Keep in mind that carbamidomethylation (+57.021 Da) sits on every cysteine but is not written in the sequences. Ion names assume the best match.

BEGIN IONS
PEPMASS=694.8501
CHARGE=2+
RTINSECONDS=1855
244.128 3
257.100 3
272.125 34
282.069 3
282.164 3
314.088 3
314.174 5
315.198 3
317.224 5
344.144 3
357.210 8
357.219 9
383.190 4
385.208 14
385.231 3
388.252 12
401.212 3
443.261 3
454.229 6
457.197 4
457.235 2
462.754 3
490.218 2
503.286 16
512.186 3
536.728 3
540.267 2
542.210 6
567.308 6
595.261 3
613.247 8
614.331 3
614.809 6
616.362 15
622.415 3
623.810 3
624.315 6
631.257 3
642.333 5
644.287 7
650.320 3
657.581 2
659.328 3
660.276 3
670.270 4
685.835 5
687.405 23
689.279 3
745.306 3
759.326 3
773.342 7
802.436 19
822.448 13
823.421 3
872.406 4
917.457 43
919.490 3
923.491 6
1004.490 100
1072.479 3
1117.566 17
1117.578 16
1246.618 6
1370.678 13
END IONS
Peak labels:
317.224 y3 +AVK
388.252 y4 +A
503.286 y5 +D
616.362 y6 +L
687.405 y7 +A
802.436 y8 +D
917.457 y9 +D
1004.490 y10 +S
1117.578 y11 +L
1246.618 y12 +E
623.810 y12^2+
659.328 y13^2+ +A
272.125 b3 +AAE
385.208 b4 +L
773.342 b8
1072.479 b11 +LDA
614.809 y12-H2O^2+
650.320 y13-H2O^2+
454.229 b5-H2O
244.128 a3
685.835 precursor-H2O^2+
314.174 AEL internal
Rank 1: AAELSDDALDAAVK (prob. 99%)
Formula: C58H97N15O24
Monoisotopic mass: 1387.6831 Da
Bond coverage: 11 of 13
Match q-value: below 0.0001
Protein match: Peptidase, M24 family (BruAb1_1520, Q57BY6)
Organism: Brucella abortus
Observed mass: 1387.686 Da
Residues whose order the peaks leave open: A12-K14

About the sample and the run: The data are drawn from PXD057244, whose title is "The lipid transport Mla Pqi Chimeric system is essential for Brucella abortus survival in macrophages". Organism: Brucella abortus. The study characterises Mpc, a lipid transport complex with homology to the Mla and Pqi systems, in Brucella abortus, looking at its roles in envelope stress tolerance, macrophage survival and outer membrane vesicle lipid composition. This proteomics dataset is a Strep-tag pull-down of MpcA from a strain carrying chromosomal MpcA-StrepTag, used to identify its interaction partners. Conditions of this sample: material: cell lysate; extract: Strep-tag affinity pull-down of MpcA (MagStrep XT beads). The enzyme used for digestion was trypsin. Spectra were acquired on timsTOF Pro.